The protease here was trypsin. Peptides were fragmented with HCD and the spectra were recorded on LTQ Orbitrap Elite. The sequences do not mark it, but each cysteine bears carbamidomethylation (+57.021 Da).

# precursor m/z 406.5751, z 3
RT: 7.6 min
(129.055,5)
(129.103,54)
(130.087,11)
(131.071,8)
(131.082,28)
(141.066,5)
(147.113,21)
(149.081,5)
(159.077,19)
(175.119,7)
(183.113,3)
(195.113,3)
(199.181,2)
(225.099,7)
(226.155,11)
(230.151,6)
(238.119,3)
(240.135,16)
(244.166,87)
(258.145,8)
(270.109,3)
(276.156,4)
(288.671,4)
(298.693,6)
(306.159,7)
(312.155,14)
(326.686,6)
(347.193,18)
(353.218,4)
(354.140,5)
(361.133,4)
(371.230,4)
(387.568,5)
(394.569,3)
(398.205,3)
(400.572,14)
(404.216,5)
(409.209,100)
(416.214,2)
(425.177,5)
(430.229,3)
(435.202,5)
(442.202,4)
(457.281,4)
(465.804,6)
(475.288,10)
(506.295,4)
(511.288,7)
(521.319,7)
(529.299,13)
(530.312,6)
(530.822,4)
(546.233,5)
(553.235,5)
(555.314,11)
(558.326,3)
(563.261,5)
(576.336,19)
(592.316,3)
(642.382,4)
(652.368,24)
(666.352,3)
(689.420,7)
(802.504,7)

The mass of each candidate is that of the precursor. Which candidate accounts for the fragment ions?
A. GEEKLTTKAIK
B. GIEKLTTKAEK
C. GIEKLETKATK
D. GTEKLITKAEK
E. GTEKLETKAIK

Which one? D, GTEKLITKAEK. A count of matched b and y ions gives 1 for A, 7 for B, 1 for C, 13 for D and 7 for E.

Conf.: 0.99
What each peak is: [(129.103, "y1-H2O"), (131.082, "a2"), (147.113, "y1"), (159.077, "b2"), (576.336, "y5"), (347.193, "y3"), (400.572, "precursor-H2O³⁺"), (529.299, "b5"), (130.087, "y1-NH3"), (475.288, "y4"), (258.145, "y2-H2O"), (802.504, "y7"), (689.420, "y6"), (521.319, "y9-H2O²⁺"), (511.288, "b5-H2O"), (465.804, "y8²⁺"), (141.066, "b2-H2O"), (387.568, "y10³⁺"), (371.230, "internal EKL"), (353.218, "internal EKL-H2O"), (276.156, "y2"), (457.281, "y4-H2O"), (642.382, "b6"), (288.671, "y5²⁺"), (558.326, "y5-H2O"), (398.205, "b4-H2O"), (430.229, "internal TKAE"), (270.109, "b3-H2O"), (416.214, "b4")]